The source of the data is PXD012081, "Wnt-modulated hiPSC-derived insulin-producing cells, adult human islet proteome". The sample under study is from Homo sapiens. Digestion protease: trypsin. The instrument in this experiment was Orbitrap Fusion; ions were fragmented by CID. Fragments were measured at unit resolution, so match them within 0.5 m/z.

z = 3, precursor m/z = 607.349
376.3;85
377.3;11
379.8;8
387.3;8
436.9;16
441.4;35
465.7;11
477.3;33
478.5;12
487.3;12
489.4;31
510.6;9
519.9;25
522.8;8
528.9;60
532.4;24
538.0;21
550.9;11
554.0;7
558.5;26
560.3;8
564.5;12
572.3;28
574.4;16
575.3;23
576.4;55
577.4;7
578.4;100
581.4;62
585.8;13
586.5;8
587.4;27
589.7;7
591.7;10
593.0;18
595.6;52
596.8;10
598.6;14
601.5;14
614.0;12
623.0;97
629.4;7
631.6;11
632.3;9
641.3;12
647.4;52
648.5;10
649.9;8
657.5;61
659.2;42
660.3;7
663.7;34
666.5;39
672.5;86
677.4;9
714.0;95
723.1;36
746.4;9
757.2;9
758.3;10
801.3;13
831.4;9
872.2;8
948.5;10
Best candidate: [+229.1629]-SGHFDVTTVASIK[+229.1629] - 99%
Mods: a TMT 6/10/11-plex tag on the N-terminus and a TMT 6/10/11-plex tag on K13 | Monoisotopic mass: 1819.0245 Da | Explained intensity: 35% | Bond coverage: 8 of 12 | Protein: Disks large homolog 5 (DLG5, Q8TDM6) | Residues whose order the peaks leave open: S1-D5
Fragment assignments: 376.3 y1; 377.3 y1 isotope; 387.3 b5^2+; 436.9 b6^2+; 487.3 b7^2+; 489.4 y2; 538.0 b8^2+; 576.4 y3; 577.4 y3 isotope; 587.4 b9^2+; 601.5 precursor-18^3+; 614.0 b10-18^2+; 623.0 b10^2+; 629.4 y4-18; 647.4 y4; 648.5 y4 isotope; 666.5 b11^2+; 723.1 b12^2+; 746.4 y5; 872.2 b6; 948.5 y7